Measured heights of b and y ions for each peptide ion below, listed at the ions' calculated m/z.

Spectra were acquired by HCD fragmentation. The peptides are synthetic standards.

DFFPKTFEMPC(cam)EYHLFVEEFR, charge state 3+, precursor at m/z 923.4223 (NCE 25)
175.119=15 <y1>
263.103=78 <b2>
322.187=71 <y2>
410.171=23 <b3>
451.230=21 <y3>
538.780=38 <y8(2+)>
580.273=19 <y4>
620.311=22 <y9(2+)>
679.341=24 <y5>
684.833=8 <y10(2+)>
736.366=20 <b6>
813.375=90 <y12(2+)>
826.409=100 <y6>
878.895=47 <y13(2+)>
883.435=14 <b7>
915.387=66 <b14(2+)>
939.493=66 <y7>
943.416=24 <y14(2+)>
971.929=46 <b15(2+)>
1012.477=25 <b8>
1016.950=43 <y15(2+)>
1045.463=11 <b16(2+)>
1067.474=76 <y16(2+)>
1076.552=33 <y8>
1094.997=13 <b17(2+)>
1180.048=96 <y18(2+)>
1224.040=25 <b19(2+)>
1625.742=16 <y12>

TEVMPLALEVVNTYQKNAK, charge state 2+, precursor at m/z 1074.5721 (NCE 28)
218.150=2 <y2>
231.098=16 <b2>
330.166=57 <b3>
332.193=7 <y3>
460.288=5 <y4>
461.206=11 <b4>
558.259=2 <b5>
588.346=4 <y5>
671.343=6 <b6>
739.404=2 <y13(2+)>
742.380=10 <b7>
751.410=2 <y6>
795.946=1 <y14(2+)>
844.473=100 <y15(2+)>
852.457=4 <y7>
855.464=7 <b8>
909.993=27 <y16(2+)>
959.527=12 <y17(2+)>
966.500=19 <y8>
984.507=8 <b9>
1001.519=5 <b18(2+)>
1065.569=33 <y9>
1083.575=6 <b10>
1164.637=15 <y10>
1182.644=2 <b11>
1293.680=17 <y11>
1406.764=18 <y12>
1477.801=10 <y13>
1590.885=2 <y14>
1687.938=17 <y15>

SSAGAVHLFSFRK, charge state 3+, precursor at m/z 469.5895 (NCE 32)
147.113=29 <y1>
175.071=42 <b2>
269.161=4 <y4(2+)>
450.282=7 <y3>
467.767=52 <y7(2+)>
479.243=4 <b10(2+)>
517.301=23 <y8(2+)>
537.314=16 <y4>
581.330=88 <y10(2+)>
616.849=100 <y11(2+)>
660.365=29 <y12(2+)>
684.383=40 <y5>
797.467=31 <y6>
934.526=21 <y7>

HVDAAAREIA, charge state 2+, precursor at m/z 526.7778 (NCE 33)
203.139=1 <y2>
237.135=60 <b2>
332.182=1 <y3>
352.162=7 <b3>
361.191=2 <b7(2+)>
423.199=3 <b4>
425.712=8 <b8(2+)>
482.254=10 <b9(2+)>
488.283=2 <y4>
494.236=2 <b5>
559.320=4 <y5>
565.273=1 <b6>
630.357=7 <y6>
701.394=24 <y7>
816.421=100 <y8>
850.417=1 <b8>
915.489=36 <y9>

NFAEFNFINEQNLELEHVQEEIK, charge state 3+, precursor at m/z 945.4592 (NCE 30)
147.113=15 <y1>
260.197=15 <y2>
262.119=100 <b2>
333.156=55 <b3>
389.239=3 <y3>
462.198=25 <b4>
518.282=6 <y4>
609.267=5 <b5>
646.341=16 <y5>
745.409=11 <y6>
870.378=4 <b7>
882.468=25 <y7>
926.458=28 <y15(2+)>
983.000=30 <y16(2+)>
1011.511=23 <y8>
1056.534=19 <y17(2+)>
1113.556=12 <y18(2+)>
1124.595=22 <y9>
1187.090=10 <y19(2+)>
1251.611=4 <y20(2+)>
1253.637=17 <y10>
1287.130=13 <y21(2+)>
1366.721=10 <y11>
1480.764=10 <y12>

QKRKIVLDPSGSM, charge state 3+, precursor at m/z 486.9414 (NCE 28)
150.058=83 <y1>
237.090=27 <y2>
294.112=4 <y3>
377.258=2 <b6(2+)>
433.800=2 <b7(2+)>
478.197=3 <y5>
491.314=27 <b8(2+)>
539.840=4 <b9(2+)>
583.356=22 <b10(2+)>
611.867=67 <b11(2+)>
655.383=100 <b12(2+)>
866.593=1 <b7>
981.620=6 <b8>

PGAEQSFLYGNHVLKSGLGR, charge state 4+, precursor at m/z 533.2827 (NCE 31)
155.081=3 <b2>
175.119=2 <y1>
226.119=5 <b3>
232.140=2 <y2>
245.143=1 <y5(2+)>
309.190=1 <y6(2+)>
322.866=1 <y9(3+)>
345.224=2 <y3>
355.161=14 <b4>
365.732=1 <y7(2+)>
379.888=1 <y11(3+)>
402.246=7 <y4>
415.266=1 <y8(2+)>
434.242=9 <y12(3+)>
471.937=3 <y13(3+)>
483.220=15 <b5>
483.796=11 <y9(2+)>
489.278=18 <y5>
520.960=1 <y14(3+)>
540.817=6 <y10(2+)>
569.328=41 <y11(2+)>
570.252=24 <b6>
617.373=12 <y6>
650.860=100 <y12(2+)>
700.833=1 <b13(2+)>
707.402=48 <y13(2+)>
717.320=16 <b7>
730.457=22 <y7>
757.375=1 <b14(2+)>
780.936=8 <y14(2+)>
824.452=4 <y15(2+)>
829.525=10 <y8>
888.481=1 <y16(2+)>
966.584=2 <y9>
1137.649=1 <y11>

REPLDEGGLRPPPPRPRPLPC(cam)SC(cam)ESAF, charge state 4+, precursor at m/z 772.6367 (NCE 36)
166.086=66 <y1>
237.123=23 <y2>
286.151=31 <b2>
399.193=3 <b7(2+)>
407.551=2 <b11(3+)>
496.288=7 <b4>
556.637=12 <b15(3+)>
562.296=57 <b10(2+)>
610.823=3 <b11(2+)>
611.315=100 <b5>
641.022=5 <b17(3+)>
740.357=28 <b6>
745.382=4 <y19(3+)>
764.389=7 <y20(3+)>
783.397=27 <y21(3+)>
825.773=3 <b22(3+)>
826.411=36 <y22(3+)>
834.452=4 <b15(2+)>
837.398=4 <y14(2+)>
854.400=18 <b8>
864.753=11 <y23(3+)>
902.448=8 <y24(3+)>
922.130=6 <b24(3+)>
934.451=10 <y16(2+)>
934.799=16 <y25(3+)>
951.141=4 <b25(3+)>
967.484=11 <b9>
977.813=3 <y26(3+)>
982.977=52 <y17(2+)>
1117.570=4 <y19(2+)>
1420.635=6 <y12>

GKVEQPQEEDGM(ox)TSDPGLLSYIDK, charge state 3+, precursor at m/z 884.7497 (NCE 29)
147.113=6 <y1>
186.124=9 <b2>
262.140=18 <y2>
285.192=5 <b3>
375.224=11 <y3>
414.235=9 <b4>
503.284=36 <y9(2+)>
538.287=14 <y4>
542.293=25 <b5>
560.798=1 <y10(2+)>
625.319=30 <y5>
639.346=2 <b6>
672.790=3 <b12(2+)>
723.314=2 <b13(2+)>
728.355=2 <y13(2+)>
738.403=22 <y6>
766.830=1 <b14(2+)>
767.405=8 <b7>
824.344=1 <b15(2+)>
851.487=8 <y7>
896.447=7 <b8>
908.509=14 <y8>
957.923=1 <b18(2+)>
1005.562=100 <y9>
1025.490=6 <b9>
1055.978=5 <y19(2+)>
1120.589=18 <y10>
1140.517=9 <b10>
1197.538=7 <b11>
1207.620=13 <y11>
1308.668=11 <y12>
1344.574=4 <b12>
1445.621=1 <b13>
1512.725=1 <y14>
1647.680=5 <b15>

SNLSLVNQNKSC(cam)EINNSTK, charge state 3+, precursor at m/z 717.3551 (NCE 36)
147.113=11 <y1>
202.082=100 <b2>
248.160=10 <y2>
282.143=2 <y5(2+)>
315.166=15 <b3>
335.193=14 <y3>
402.198=5 <b4>
449.235=10 <y4>
515.282=1 <b5>
563.278=22 <y5>
590.785=2 <y10(2+)>
647.806=3 <y11(2+)>
676.362=12 <y6>
711.836=2 <y12(2+)>
768.857=12 <y13(2+)>
805.405=8 <y7>
818.391=11 <y14(2+)>
874.933=3 <y15(2+)>
918.449=9 <y16(2+)>
965.436=12 <y8>
974.991=2 <y17(2+)>
1052.468=26 <y9>
1180.563=10 <y10>
1294.606=9 <y11>
1536.707=2 <y13>

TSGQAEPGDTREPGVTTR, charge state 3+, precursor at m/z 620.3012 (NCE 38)
175.119=19 <y1>
189.087=23 <b2>
508.778=82 <y9(2+)>
566.291=3 <y10(2+)>
594.802=5 <y11(2+)>
630.357=19 <y6>
643.328=100 <y12(2+)>
707.850=15 <y13(2+)>
743.368=45 <y14(2+)>
759.400=8 <y7>
807.398=5 <y15(2+)>
835.908=28 <y16(2+)>
879.424=6 <y17(2+)>

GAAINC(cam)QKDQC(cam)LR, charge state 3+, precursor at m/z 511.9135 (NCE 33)
129.066=35 <b2>
175.119=10 <y1>
200.103=26 <b3>
288.203=5 <y2>
288.650=1 <y4(2+)>
313.187=2 <b4>
346.163=1 <y5(2+)>
410.211=4 <y6(2+)>
427.230=1 <b5>
448.234=9 <y3>
474.240=3 <y7(2+)>
479.724=1 <b9(2+)>
554.255=34 <y8(2+)>
576.292=21 <y4>
587.261=1 <b6>
611.277=100 <y9(2+)>
667.819=33 <y10(2+)>
691.319=28 <y5>
703.337=47 <y11(2+)>
738.856=1 <y12(2+)>
819.414=16 <y6>
947.473=10 <y7>
958.441=1 <b9>
1107.503=5 <y8>
1221.546=4 <y9>